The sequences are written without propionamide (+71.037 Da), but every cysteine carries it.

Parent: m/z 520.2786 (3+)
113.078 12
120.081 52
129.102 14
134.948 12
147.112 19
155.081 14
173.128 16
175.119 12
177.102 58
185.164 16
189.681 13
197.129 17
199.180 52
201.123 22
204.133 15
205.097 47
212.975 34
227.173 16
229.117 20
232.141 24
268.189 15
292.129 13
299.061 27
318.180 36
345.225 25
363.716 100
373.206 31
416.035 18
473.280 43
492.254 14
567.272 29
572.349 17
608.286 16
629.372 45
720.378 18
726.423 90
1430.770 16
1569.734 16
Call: GFIVEADTPGVQIGR
Posterior probability: 99%
Modifications: none; Elemental formula: C69H111N19O22; Theoretical neutral mass: 1557.8151 Da; Share of listed intensity explained: 57%; Cleavages seen: 9 of 14; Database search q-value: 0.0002
Annotation:
113.078 12 ?
120.081 52 F immonium
129.102 14 ?
134.948 12 ?
147.112 19 ?
155.081 14 internal PG
173.128 16 ?
175.119 12 y1
177.102 58 a2
185.164 16 ?
189.681 13 ?
197.129 17 ?
199.180 52 ?
201.123 22 internal VE-CO
204.133 15 ?
205.097 47 b2
212.975 34 ?
227.173 16 ?
229.117 20 internal VE
232.141 24 y2
268.189 15 ?
292.129 13 ?
299.061 27 ?
318.180 36 b3
345.225 25 y3
363.716 100 y7++
373.206 31 ?
416.035 18 ?
473.280 43 y4
492.254 14 ?
567.272 29 ?
572.349 17 y5
608.286 16 ?
629.372 45 y6
720.378 18 ?
726.423 90 y7
1430.770 16 ?
1569.734 16 ?

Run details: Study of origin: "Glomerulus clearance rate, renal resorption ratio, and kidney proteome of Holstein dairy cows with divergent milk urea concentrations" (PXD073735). Sampled organism(s): Bos taurus. The sample: strain: German Holstein; material: kidney cortex and medulla; medium: total mixed ration, 15% crude protein. Proteolysis was carried out with trypsin. Source instrument: Q Exactive HF.